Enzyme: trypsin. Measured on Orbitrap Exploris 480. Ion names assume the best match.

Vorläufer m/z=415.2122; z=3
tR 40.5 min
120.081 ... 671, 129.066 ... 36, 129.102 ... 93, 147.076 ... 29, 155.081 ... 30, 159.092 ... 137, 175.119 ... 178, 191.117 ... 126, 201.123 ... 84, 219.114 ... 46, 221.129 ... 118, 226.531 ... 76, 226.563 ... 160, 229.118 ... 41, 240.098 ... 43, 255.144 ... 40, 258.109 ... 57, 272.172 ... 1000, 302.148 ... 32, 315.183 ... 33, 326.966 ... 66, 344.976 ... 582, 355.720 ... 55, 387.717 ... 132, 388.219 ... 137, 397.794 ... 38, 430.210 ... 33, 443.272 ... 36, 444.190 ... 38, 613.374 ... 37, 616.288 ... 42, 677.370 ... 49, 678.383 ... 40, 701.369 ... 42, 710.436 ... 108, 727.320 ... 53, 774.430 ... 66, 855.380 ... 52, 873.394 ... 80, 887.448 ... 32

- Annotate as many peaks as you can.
  y1 +R	175.119
y2 +P	272.172
y5 +WKD	701.369
y6 +W	887.448
b2 +VE	229.118
y2-NH3	255.144
a2	201.123
int WKD	430.210
int EQW	444.190
int WWKD	616.288
immonium W	159.092

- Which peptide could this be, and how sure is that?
  VEQWWKDPR
Confidence: 0.98
Alternatives: n/a

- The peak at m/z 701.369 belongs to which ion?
  The peak at m/z 701.369 belongs to y5, i.e. the last 5 residues (WKDPR), charge 1+.

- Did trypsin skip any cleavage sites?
  1, after K6.